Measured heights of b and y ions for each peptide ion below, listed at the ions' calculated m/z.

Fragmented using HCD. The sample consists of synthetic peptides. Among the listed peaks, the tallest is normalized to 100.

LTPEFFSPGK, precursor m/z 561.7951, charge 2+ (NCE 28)
147.113,1 y(1)
204.134,1 y(2)
215.139,11 b(2)
301.187,5 y(3)
388.219,3 y(4)
454.729,100 y(8)^2+
505.253,4 y(9)^2+
535.287,3 y(5)
682.356,12 y(6)
811.398,6 y(7)
908.451,30 y(8)
1009.499,1 y(9)

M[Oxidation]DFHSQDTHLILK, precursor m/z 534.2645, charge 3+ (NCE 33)
147.113,100 y(1)
187.144,2 y(3)^2+
260.197,54 y(2)
263.070,25 b(2)
312.216,28 y(5)^2+
362.739,89 y(6)^2+
373.281,21 y(3)
410.138,10 b(3)
420.253,5 y(7)^2+
439.161,4 b(7)^2+
484.282,3 y(8)^2+
486.365,42 y(4)
489.685,7 b(8)^2+
527.798,32 y(9)^2+
547.197,9 b(4)
558.214,82 b(9)^2+
596.328,57 y(10)^2+
614.756,65 b(10)^2+
623.424,21 y(5)
634.229,3 b(5)
669.862,24 y(11)^2+
671.298,25 b(11)^2+
724.472,12 y(6)
727.375,23 y(12)^2+
762.288,3 b(6)
839.499,16 y(7)
877.315,24 b(7)
967.557,3 y(8)
978.362,13 b(8)
1054.589,14 y(9)
1115.421,3 b(9)

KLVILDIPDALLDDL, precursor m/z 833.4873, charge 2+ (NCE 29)
132.102,14 y(1)
242.186,2 b(2)
247.129,37 y(2)
341.255,12 b(3)
362.156,15 y(3)
454.339,27 b(4)
475.240,17 y(4)
504.310,8 b(9)^2+
539.829,25 b(10)^2+
567.423,26 b(5)
588.324,8 y(5)
596.371,12 b(11)^2+
652.913,2 b(12)^2+
659.361,3 y(6)
682.450,35 b(6)
710.427,2 b(13)^2+
795.534,100 b(7)
871.441,39 y(8)
892.587,2 b(8)
984.525,7 y(9)
1007.614,18 b(9)
1078.651,75 b(10)
1191.735,84 b(11)
1212.636,1 y(11)
1304.819,21 b(12)
1419.846,8 b(13)
1534.873,4 b(14)